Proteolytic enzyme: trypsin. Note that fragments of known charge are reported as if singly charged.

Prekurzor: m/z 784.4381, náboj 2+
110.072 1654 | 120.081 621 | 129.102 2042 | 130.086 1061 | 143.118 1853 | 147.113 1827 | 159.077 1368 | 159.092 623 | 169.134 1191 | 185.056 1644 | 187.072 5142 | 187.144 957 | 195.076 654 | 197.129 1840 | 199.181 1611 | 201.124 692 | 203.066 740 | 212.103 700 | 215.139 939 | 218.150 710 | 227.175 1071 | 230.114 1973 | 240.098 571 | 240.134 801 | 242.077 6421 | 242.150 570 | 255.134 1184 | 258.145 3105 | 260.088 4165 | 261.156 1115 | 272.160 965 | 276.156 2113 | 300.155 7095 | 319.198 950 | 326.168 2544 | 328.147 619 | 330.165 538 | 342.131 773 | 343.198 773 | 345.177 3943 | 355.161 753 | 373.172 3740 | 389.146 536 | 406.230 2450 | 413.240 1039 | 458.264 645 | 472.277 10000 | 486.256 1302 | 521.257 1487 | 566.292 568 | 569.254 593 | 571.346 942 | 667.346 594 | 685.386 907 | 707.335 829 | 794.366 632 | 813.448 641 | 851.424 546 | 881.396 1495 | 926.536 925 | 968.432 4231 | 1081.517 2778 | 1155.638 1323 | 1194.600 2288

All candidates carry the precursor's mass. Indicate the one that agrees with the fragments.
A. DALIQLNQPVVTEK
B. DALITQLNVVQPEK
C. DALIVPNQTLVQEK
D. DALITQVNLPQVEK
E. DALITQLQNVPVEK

Candidate E.

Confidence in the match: 0.99
Fragment ions: 147.11 y1 +K, 276.16 y2 +E, 472.28 y4 +PV, 571.35 y5 +V, 685.39 y6 +N, 813.45 y7 +Q, 926.54 y8 +L, 1155.64 y10 +TQ, 187.07 b2 +DA, 300.16 b3 +L, 413.24 b4 +I, 129.10 y1-H2O, 130.09 y1-NH3, 258.15 y2-H2O, 159.08 a2, 272.16 a3, 343.20 int. ITQ